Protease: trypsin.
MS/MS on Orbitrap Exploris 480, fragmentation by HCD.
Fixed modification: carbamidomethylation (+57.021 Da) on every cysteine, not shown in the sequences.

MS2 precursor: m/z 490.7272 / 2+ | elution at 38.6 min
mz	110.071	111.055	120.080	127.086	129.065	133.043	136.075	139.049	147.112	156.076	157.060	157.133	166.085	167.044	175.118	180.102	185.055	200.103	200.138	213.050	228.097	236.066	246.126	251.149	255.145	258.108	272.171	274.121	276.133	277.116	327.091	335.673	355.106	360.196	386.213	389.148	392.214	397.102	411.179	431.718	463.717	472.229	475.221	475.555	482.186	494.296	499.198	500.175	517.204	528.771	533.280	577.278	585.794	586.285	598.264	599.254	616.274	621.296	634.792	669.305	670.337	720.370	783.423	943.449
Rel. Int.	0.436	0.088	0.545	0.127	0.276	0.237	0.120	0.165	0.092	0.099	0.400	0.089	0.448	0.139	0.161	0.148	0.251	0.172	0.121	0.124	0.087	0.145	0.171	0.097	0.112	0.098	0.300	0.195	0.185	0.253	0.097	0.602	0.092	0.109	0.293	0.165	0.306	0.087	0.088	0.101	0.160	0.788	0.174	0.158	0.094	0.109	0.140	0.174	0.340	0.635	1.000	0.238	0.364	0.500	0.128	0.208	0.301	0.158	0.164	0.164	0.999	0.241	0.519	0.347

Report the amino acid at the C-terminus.
Phenylalanine, symbol F.

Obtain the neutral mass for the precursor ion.
It is 979.440 Da, since (m/z − 1.00728) × 2 gives that value.

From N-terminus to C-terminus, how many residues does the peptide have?
Peptide length = 8 residues.

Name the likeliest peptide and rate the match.
QMEQVAQF [0.95]

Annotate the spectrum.
120.080	F immonium
166.085	y1+
276.133	y2-H2O+
277.116	y2-NH3+
389.148	b3+
499.198	b4-H2O+
500.175	b4-NH3+
517.204	b4+
598.264	b5-H2O+
599.254	b5-NH3+
616.274	b5+
669.305	b6-H2O+

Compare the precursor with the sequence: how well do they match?
The error is -3.5 ppm relative to the theoretical m/z of 490.7289.

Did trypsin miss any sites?
Missed sites: 0.